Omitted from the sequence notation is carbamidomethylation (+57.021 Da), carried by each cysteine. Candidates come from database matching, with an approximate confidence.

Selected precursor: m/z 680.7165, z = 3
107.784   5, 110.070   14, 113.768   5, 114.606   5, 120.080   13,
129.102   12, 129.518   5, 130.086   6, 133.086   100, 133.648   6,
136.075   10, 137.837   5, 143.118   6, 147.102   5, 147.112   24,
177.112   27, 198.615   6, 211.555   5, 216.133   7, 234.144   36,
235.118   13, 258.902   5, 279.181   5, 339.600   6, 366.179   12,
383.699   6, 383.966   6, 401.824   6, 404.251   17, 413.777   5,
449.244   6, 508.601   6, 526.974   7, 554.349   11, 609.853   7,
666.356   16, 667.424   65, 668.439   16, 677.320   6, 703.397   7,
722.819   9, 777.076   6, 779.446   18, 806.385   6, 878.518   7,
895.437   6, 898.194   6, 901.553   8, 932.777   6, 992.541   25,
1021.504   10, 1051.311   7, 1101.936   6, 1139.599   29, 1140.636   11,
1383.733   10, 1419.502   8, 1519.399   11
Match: VARGAVLPHFNVLFDGLSK, 90%
Mods: none; Theoretical neutral mass: 2039.1316 Da; Mass error: -1.9 ppm; Intensity explained: 39%; Cleavages seen: 8 of 18; Organism: Homo sapiens; Observed mass: 2039.128 Da; Order taken from the database: V1-V6, P8-H9, N11-L13, F14-D15, G16-L17
Annotated peaks: 667.424 -> b7; 234.144 -> y2; 1139.599 -> y10; 992.541 -> y9; 147.112 -> y1; 404.251 -> y4; 666.356 -> y6; 110.070 -> imm H; 120.080 -> imm F; 129.102 -> y1-H2O; 554.349 -> b6; 216.133 -> y2-H2O; 130.086 -> y1-NH3; 143.118 -> a2

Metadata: Sample origin: Homo sapiens. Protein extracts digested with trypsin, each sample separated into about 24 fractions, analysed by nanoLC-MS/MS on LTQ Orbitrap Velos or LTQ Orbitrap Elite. The digest was prepared with trypsin. Fragmentation was carried out by HCD.